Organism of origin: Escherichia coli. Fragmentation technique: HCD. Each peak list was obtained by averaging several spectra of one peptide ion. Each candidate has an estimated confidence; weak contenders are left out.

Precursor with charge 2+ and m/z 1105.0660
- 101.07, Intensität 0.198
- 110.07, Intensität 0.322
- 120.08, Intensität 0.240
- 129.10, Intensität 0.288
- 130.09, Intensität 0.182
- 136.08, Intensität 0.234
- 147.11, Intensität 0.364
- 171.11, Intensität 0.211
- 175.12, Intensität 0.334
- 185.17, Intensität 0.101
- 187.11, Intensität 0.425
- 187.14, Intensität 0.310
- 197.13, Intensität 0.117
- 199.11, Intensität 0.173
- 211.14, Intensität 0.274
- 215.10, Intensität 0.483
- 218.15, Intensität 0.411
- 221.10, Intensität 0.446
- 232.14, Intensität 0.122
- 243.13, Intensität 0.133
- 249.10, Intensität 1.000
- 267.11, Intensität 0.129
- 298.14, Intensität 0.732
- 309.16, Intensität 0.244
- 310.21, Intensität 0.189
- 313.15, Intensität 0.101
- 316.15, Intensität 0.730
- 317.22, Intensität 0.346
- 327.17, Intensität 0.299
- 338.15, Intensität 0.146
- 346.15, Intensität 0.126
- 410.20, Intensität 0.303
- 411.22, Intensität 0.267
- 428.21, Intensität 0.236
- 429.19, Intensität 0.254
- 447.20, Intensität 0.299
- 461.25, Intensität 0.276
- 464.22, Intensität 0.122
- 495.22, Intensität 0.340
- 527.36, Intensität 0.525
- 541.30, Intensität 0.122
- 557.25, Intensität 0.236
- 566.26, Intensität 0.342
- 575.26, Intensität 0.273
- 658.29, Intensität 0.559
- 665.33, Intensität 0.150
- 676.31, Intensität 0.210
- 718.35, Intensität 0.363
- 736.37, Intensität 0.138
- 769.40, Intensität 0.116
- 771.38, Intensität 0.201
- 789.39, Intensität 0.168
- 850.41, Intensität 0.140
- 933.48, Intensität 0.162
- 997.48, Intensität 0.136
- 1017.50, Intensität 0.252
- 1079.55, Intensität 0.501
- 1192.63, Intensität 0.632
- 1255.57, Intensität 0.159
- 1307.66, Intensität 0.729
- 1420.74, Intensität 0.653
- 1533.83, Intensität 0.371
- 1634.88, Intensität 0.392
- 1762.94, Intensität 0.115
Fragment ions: y_1 175.12 | y_2 232.14 | y_4 461.25 | y_6 718.35 | y_9 1079.55 | y_10 1192.63 | y_11 1307.66 | y_12 1420.74 | y_13 1533.83 | y_14 1634.88 | y_15 1762.94 | b_2 249.10 | b_3 346.15 | b_4 447.20 | b_5 575.26 | b_6 676.31 | b_7 789.39 | b_9 1017.50 | b_4-H2O 429.19 | b_5-H2O 557.25 | b_6-H2O 658.29 | b_7-H2O 771.38 | a_2 221.10 | int. PT-CO 171.11 | int. PT 199.11 | int. PTQ-H2O 309.16 | int. PTQ 327.17 | int. PTQT 428.21 | int. HPTQ 464.22 | int. PTQTL 541.30 | immonium Q 101.07 | immonium H 110.07 | immonium F 120.08
Sequence: Q(pyro)HPTQTLLDLFTIQETQGR
Match confidence: 0.99
Elemental formula: C97H153N27O32
Bond coverage: 13 of 18
From protein: Aspartate carbamoyltransferase catalytic subunit (pyrB, P0A786)